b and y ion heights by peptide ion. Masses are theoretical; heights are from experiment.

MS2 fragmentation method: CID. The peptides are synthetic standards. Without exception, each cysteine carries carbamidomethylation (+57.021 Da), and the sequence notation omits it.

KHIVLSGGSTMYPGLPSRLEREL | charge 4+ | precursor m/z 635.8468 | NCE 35
{197.804, 10} <b5(3+)>,{209.126, 6} <y3(2+)>,{261.145, 16} <y2>,{266.161, 27} <b2>,{296.202, 17} <b5(2+)>
{301.507, 4} <y7(3+)>,{330.190, 3} <y5(2+)>,{333.858, 2} <y8(3+)>,{339.719, 36} <b6(2+)>,{368.229, 26} <b7(2+)>
{371.202, 14} <b11(3+)>,{379.245, 45} <b3>,{390.559, 23} <y10(3+)>,{396.740, 69} <b8(2+)>,{408.240, 10} <y6(2+)>
{417.246, 143} <y3>,{422.910, 1000} <y11(3+)>,{425.557, 35} <b12(3+)>,{440.256, 102} <b9(2+)>,{477.265, 422} <y12(3+)>
{478.314, 107} <b4>,{490.780, 348} <b10(2+)>,{500.283, 196} <y8(2+)>,{514.610, 47} <b15(3+)>,{546.288, 51} <y4>
{554.628, 169} <y14(3+)>,{556.300, 858} <b11(2+)>,{556.825, 858} <y9(2+)>,{583.638, 152} <y15(3+)>,{585.336, 409} <y10(2+)>
{591.398, 411} <b5>,{633.862, 2} <y11(2+)>,{637.832, 3} <b12(2+)>,{659.372, 48} <y5>,{678.430, 64} <b6>
{686.358, 77} <b13(2+)>,{688.358, 90} <y19(3+)>,{708.714, 13} <b20(3+)>,{714.869, 32} <b14(2+)>,{715.394, 968} <y12(2+)>
{721.381, 118} <y20(3+)>,{735.451, 49} <b7>,{760.748, 37} <b21(3+)>,{771.411, 43} <b15(2+)>,{780.914, 858} <y13(2+)>
{792.473, 213} <b8>,{803.762, 139} <b22(3+)>,{804.762, 176} <y22(3+)>,{815.473, 46} <y6>,{819.937, 25} <b16(2+)>
{831.438, 507} <y14(2+)>,{863.453, 21} <b17(2+)>,{874.954, 95} <y15(2+)>,{879.505, 142} <b9>,{902.505, 18} <y7>
{903.464, 78} <y16(2+)>,{931.975, 61} <y17(2+)>,{941.504, 24} <b18(2+)>,{975.491, 72} <y18(2+)>,{980.552, 71} <b10>
{999.558, 13} <y8>,{1062.567, 18} <b20(2+)>,{1081.567, 1} <y20(2+)>,{1111.593, 80} <b11>,{1112.642, 53} <y9>
{1140.618, 13} <b21(2+)>,{1169.664, 3} <y10>,{1206.639, 2} <y22(2+)>,{1274.656, 66} <b12>,{1371.709, 1} <b13>
{1429.780, 1} <y12>

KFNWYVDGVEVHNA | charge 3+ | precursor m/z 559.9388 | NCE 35
{171.082, 2} <y3(2+)>,{204.098, 17} <y2>,{276.171, 65} <b2>,{285.138, 65} <y5(2+)>,{288.650, 1} <b4(2+)>
{334.672, 57} <y6(2+)>,{341.157, 131} <y3>,{363.182, 81} <y7(2+)>,{370.182, 97} <b5(2+)>,{390.214, 33} <b3>
{419.716, 163} <b6(2+)>,{420.696, 234} <y8(2+)>,{440.225, 430} <y4>,{470.230, 100} <y9(2+)>,{477.229, 111} <b7(2+)>
{505.740, 139} <b8(2+)>,{555.274, 1} <b9(2+)>,{569.268, 1000} <y5>,{576.293, 128} <b4>,{619.796, 525} <b10(2+)>
{644.801, 20} <y11(2+)>,{668.336, 89} <y6>,{669.330, 168} <b11(2+)>,{725.358, 111} <y7>,{737.859, 85} <b12(2+)>
{739.356, 235} <b5>,{775.357, 33} <y13(2+)>,{794.881, 75} <b13(2+)>,{838.425, 174} <b6>,{840.385, 206} <y8>
{939.453, 20} <y9>,{953.452, 80} <b7>,{1010.473, 151} <b8>,{1102.516, 1} <y10>,{1109.542, 36} <b9>
{1238.584, 6} <b10>,{1337.652, 1} <b11>

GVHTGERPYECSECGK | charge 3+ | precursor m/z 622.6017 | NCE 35
{204.134, 7} <y2>,{247.107, 1} <y4(2+)>,{291.138, 3} <b6(2+)>,{294.156, 51} <b3>,{364.165, 42} <y3>
{369.188, 7} <b7(2+)>,{370.639, 1} <y6(2+)>,{395.204, 42} <b4>,{417.714, 1} <b8(2+)>,{435.160, 2} <y7(2+)>
{452.225, 5} <b5>,{493.208, 3} <y4>,{499.246, 6} <b9(2+)>,{516.692, 1} <y8(2+)>,{563.767, 21} <b10(2+)>
{565.218, 1000} <y9(2+)>,{580.240, 12} <y5>,{581.268, 16} <b6>,{643.269, 17} <y10(2+)>,{643.783, 21} <b11(2+)>
{687.299, 5} <b12(2+)>,{707.790, 25} <y11(2+)>,{736.301, 380} <y12(2+)>,{737.369, 55} <b7>,{740.270, 22} <y6>
{751.820, 36} <b13(2+)>,{786.825, 657} <y13(2+)>,{831.835, 15} <b14(2+)>,{834.422, 4} <b8>,{855.354, 83} <y14(2+)>
{869.313, 29} <y7>,{997.485, 3} <b9>,{1032.376, 2} <y8>,{1126.528, 1} <b10>,{1129.429, 15} <y9>
{1285.530, 1} <y10>,{1286.558, 1} <b11>,{1373.590, 1} <b12>

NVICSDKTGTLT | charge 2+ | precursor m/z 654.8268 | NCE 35
{214.119, 107} <b2>,{233.150, 51} <y2>,{310.684, 7} <y6(2+)>,{327.203, 287} <b3>,{334.197, 14} <y3>
{368.198, 11} <y7(2+)>,{391.219, 30} <y4>,{409.197, 12} <b7(2+)>,{487.233, 103} <b4>,{488.232, 19} <b9(2+)>
{492.266, 154} <y5>,{538.756, 473} <b10(2+)>,{548.271, 671} <y10(2+)>,{574.265, 78} <b5>,{595.298, 1000} <b11(2+)>
{597.805, 89} <y11(2+)>,{620.361, 97} <y6>,{689.292, 52} <b6>,{735.388, 75} <y7>,{817.387, 133} <b7>
{822.420, 241} <y8>,{918.435, 98} <b8>,{975.456, 45} <b9>,{982.451, 666} <y9>,{1076.504, 352} <b10>
{1095.535, 521} <y10>,{1189.588, 49} <b11>

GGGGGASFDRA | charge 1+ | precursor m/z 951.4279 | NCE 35
{286.115, 19} <b5>,{357.152, 17} <b6>,{361.183, 21} <y3>,{444.184, 35} <b7>,{508.251, 42} <y4>
{591.252, 34} <b8>,{595.283, 89} <y5>,{666.321, 68} <y6>,{706.279, 152} <b9>,{723.342, 119} <y7>
{780.363, 68} <y8>,{837.385, 237} <y9>,{862.380, 1000} <b10>,{894.406, 30} <y10>

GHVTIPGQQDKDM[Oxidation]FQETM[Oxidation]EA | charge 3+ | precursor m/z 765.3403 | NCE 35
{219.098, 4} <y2>,{294.156, 29} <b3>,{303.174, 4} <b6(2+)>,{366.133, 76} <y3>,{395.204, 30} <b4>
{459.743, 26} <b9(2+)>,{467.181, 154} <y4>,{508.288, 202} <b5>,{517.257, 14} <b10(2+)>,{581.304, 33} <b11(2+)>
{596.223, 112} <y5>,{605.341, 17} <b6>,{631.257, 23} <y10(2+)>,{638.818, 118} <b12(2+)>,{662.362, 18} <b7>
{688.771, 38} <y11(2+)>,{712.335, 333} <b13(2+)>,{724.282, 238} <y6>,{752.800, 16} <y12(2+)>,{785.870, 396} <b14(2+)>
{790.421, 43} <b8>,{816.829, 6} <y13(2+)>,{845.340, 17} <y14(2+)>,{849.899, 813} <b15(2+)>,{871.350, 86} <y7>
{893.867, 342} <y15(2+)>,{914.420, 1000} <b16(2+)>,{918.479, 25} <b9>,{950.409, 33} <y16(2+)>,{964.944, 646} <b17(2+)>
{1000.932, 26} <y17(2+)>,{1018.386, 30} <y8>,{1033.506, 32} <b10>,{1038.462, 912} <b18(2+)>,{1050.467, 19} <y18(2+)>
{1102.983, 40} <b19(2+)>,{1133.413, 35} <y9>,{1161.601, 1} <b11>,{1261.508, 13} <y10>,{1276.628, 3} <b12>
{1376.534, 16} <y11>,{1423.663, 10} <b13>,{1504.593, 5} <y12>,{1570.732, 6} <b14>

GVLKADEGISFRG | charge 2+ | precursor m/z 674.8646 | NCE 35
{232.140, 12} <y2>,{270.181, 37} <b3>,{357.195, 4} <b7(2+)>,{379.209, 34} <y3>,{383.198, 3} <y7(2+)>
{398.276, 35} <b4>,{442.248, 11} <b9(2+)>,{466.241, 241} <y4>,{469.313, 145} <b5>,{476.230, 2} <y9(2+)>
{540.278, 607} <y10(2+)>,{559.298, 23} <b11(2+)>,{579.325, 59} <y5>,{584.340, 179} <b6>,{596.820, 649} <y11(2+)>
{636.346, 297} <y6>,{637.349, 282} <b12(2+)>,{646.354, 28} <y12(2+)>,{713.383, 88} <b7>,{765.389, 408} <y7>
{770.404, 12} <b8>,{880.416, 525} <y8>,{883.488, 95} <b9>,{951.453, 1000} <y9>,{970.520, 29} <b10>
{1079.548, 163} <y10>,{1117.589, 10} <b11>,{1192.632, 31} <y11>

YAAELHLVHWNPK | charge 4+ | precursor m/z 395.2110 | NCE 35
{147.113, 18} <y1>,{235.108, 66} <b2>,{244.166, 7} <y2>,{272.648, 12} <y4(2+)>,{298.505, 1} <y7(3+)>
{306.145, 7} <b3>,{341.177, 19} <y5(2+)>,{343.169, 9} <b6(2+)>,{344.191, 13} <y8(3+)>,{345.519, 27} <b9(3+)>
{358.208, 7} <y3>,{381.886, 182} <y9(3+)>,{399.711, 1} <b7(2+)>,{407.545, 5} <b10(3+)>,{424.900, 16} <y10(3+)>
{435.187, 14} <b4>,{447.253, 31} <y7(2+)>,{448.579, 1000} <y11(3+)>,{472.258, 694} <y12(3+)>,{477.910, 3} <b12(3+)>
{515.783, 54} <y8(2+)>,{517.775, 22} <b9(2+)>,{544.288, 27} <y4>,{548.271, 1} <b5>,{572.325, 63} <y9(2+)>
{610.814, 1} <b10(2+)>,{636.846, 101} <y10(2+)>,{667.836, 6} <b11(2+)>,{672.365, 20} <y11(2+)>,{681.347, 6} <y5>
{685.330, 1} <b6>,{707.883, 1} <y12(2+)>,{780.415, 3} <y6>,{798.414, 1} <b7>,{893.499, 2} <y7>
{897.483, 2} <b8>,{1030.558, 1} <y8>

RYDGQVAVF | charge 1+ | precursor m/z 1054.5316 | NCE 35
{320.172, 50} <b2>,{336.192, 6} <y3>,{435.199, 1000} <b3>,{435.260, 1000} <y4>,{492.220, 49} <b4>
{563.319, 5} <y5>,{620.279, 92} <b5>,{620.340, 92} <y6>,{719.347, 94} <b6>,{735.367, 2} <y7>
{790.384, 256} <b7>,{889.453, 449} <b8>,{898.430, 15} <y8>

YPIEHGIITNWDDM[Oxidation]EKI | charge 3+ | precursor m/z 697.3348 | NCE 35
{260.197, 94} <y2>,{261.123, 25} <b2>,{320.658, 22} <b5(2+)>,{326.155, 43} <y5(2+)>,{349.169, 31} <b6(2+)>
{374.207, 43} <b3>,{383.668, 56} <y6(2+)>,{389.239, 58} <y3>,{405.711, 156} <b7(2+)>,{462.253, 299} <b8(2+)>
{476.708, 205} <y7(2+)>,{512.777, 191} <b9(2+)>,{533.729, 258} <y8(2+)>,{536.275, 166} <y4>,{569.798, 266} <b10(2+)>
{584.253, 647} <y9(2+)>,{640.309, 521} <b5>,{640.795, 521} <y10(2+)>,{651.302, 452} <y5>,{662.838, 590} <b11(2+)>
{720.351, 305} <b12(2+)>,{725.848, 29} <y12(2+)>,{766.329, 1000} <y6>,{777.865, 129} <b13(2+)>,{794.377, 100} <y13(2+)>
{810.414, 625} <b7>,{851.383, 194} <b14(2+)>,{858.898, 83} <y14(2+)>,{915.441, 851} <y15(2+)>,{915.904, 851} <b15(2+)>
{923.499, 642} <b8>,{952.408, 832} <y7>,{963.967, 305} <y16(2+)>,{979.951, 732} <b16(2+)>,{1024.546, 159} <b9>
{1066.451, 491} <y8>,{1138.589, 162} <b10>,{1167.499, 630} <y9>,{1280.583, 62} <y10>,{1324.668, 15} <b11>
{1439.695, 7} <b12>,{1450.688, 8} <y12>,{1554.722, 9} <b13>

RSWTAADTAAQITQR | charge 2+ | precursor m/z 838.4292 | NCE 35
{244.140, 4} <b2>,{303.178, 7} <y2>,{394.225, 1} <y7(2+)>,{404.225, 14} <y3>,{430.220, 9} <b3>
{445.212, 7} <b8(2+)>,{480.730, 9} <b9(2+)>,{502.262, 2} <y9(2+)>,{516.249, 8} <b10(2+)>,{517.309, 19} <y4>
{531.267, 15} <b4>,{573.299, 1} <y11(2+)>,{580.278, 5} <b11(2+)>,{602.305, 29} <b5>,{636.820, 7} <b12(2+)>
{645.368, 39} <y5>,{673.342, 59} <b6>,{687.344, 10} <b13(2+)>,{716.405, 76} <y6>,{751.373, 7} <b14(2+)>
{760.379, 7} <y14(2+)>,{787.442, 73} <y7>,{788.369, 856} <b7>,{888.490, 1000} <y8>,{889.416, 314} <b8>
{960.453, 57} <b9>,{1003.517, 91} <y9>,{1031.490, 77} <b10>,{1074.554, 56} <y10>,{1145.591, 61} <y11>
{1159.549, 113} <b11>,{1246.639, 44} <y12>,{1272.633, 75} <b12>,{1373.681, 29} <b13>,{1432.718, 65} <y13>
{1501.739, 76} <b14>,{1519.750, 88} <y14>

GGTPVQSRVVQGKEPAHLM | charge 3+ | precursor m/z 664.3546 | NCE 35
{216.098, 27} <b3>,{236.123, 5} <y4(2+)>,{263.142, 103} <y2>,{284.649, 6} <y5(2+)>,{313.151, 5} <b4>
{349.171, 6} <y6(2+)>,{392.209, 10} <b8(2+)>,{400.201, 34} <y3>,{412.219, 17} <b5>,{413.218, 22} <y7(2+)>
{441.729, 50} <y8(2+)>,{441.743, 50} <b9(2+)>,{471.238, 13} <y4>,{491.277, 34} <b10(2+)>,{505.758, 209} <y9(2+)>
{540.278, 30} <b6>,{555.292, 42} <y10(2+)>,{555.307, 42} <b11(2+)>,{568.291, 244} <y5>,{583.817, 14} <b12(2+)>
{604.826, 36} <y11(2+)>,{647.865, 51} <b13(2+)>,{682.877, 32} <y12(2+)>,{697.334, 76} <y6>,{712.386, 93} <b14(2+)>
{726.393, 155} <y13(2+)>,{760.913, 15} <b15(2+)>,{783.411, 30} <b8>,{790.422, 348} <y14(2+)>,{796.431, 147} <b16(2+)>
{825.429, 32} <y7>,{839.956, 226} <y15(2+)>,{864.961, 476} <b17(2+)>,{882.450, 196} <y8>,{882.479, 196} <b9>
{888.483, 1000} <y16(2+)>,{921.503, 22} <b18(2+)>,{967.517, 3} <y18(2+)>,{981.548, 61} <b10>,{1010.509, 66} <y9>
{1109.577, 59} <y10>,{1109.606, 59} <b11>,{1166.628, 13} <b12>,{1208.646, 20} <y11>,{1294.723, 2} <b13>
{1364.747, 1} <y12>,{1423.765, 1} <b14>,{1591.855, 1} <b16>

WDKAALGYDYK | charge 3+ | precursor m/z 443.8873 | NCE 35
{147.113, 15} <y1>,{213.105, 7} <y3(2+)>,{215.608, 3} <b3(2+)>,{251.126, 4} <b4(2+)>,{286.645, 28} <b5(2+)>
{294.637, 54} <y4(2+)>,{302.114, 30} <b2>,{310.176, 1000} <y2>,{323.148, 190} <y5(2+)>,{343.187, 309} <b6(2+)>
{371.698, 54} <b7(2+)>,{379.690, 192} <y6(2+)>,{415.208, 18} <y7(2+)>,{425.203, 138} <y3>,{430.208, 23} <b3>
{450.727, 9} <y8(2+)>,{453.229, 17} <b8(2+)>,{501.246, 25} <b4>,{510.743, 833} <b9(2+)>,{514.774, 82} <y9(2+)>
{572.283, 448} <b5>,{572.288, 448} <y10(2+)>,{588.266, 153} <y4>,{592.275, 12} <b10(2+)>,{645.288, 657} <y5>
{685.367, 135} <b6>,{742.388, 27} <b7>,{758.372, 47} <y6>,{829.409, 5} <y7>,{900.446, 14} <y8>
{905.452, 1} <b8>,{1020.479, 3} <b9>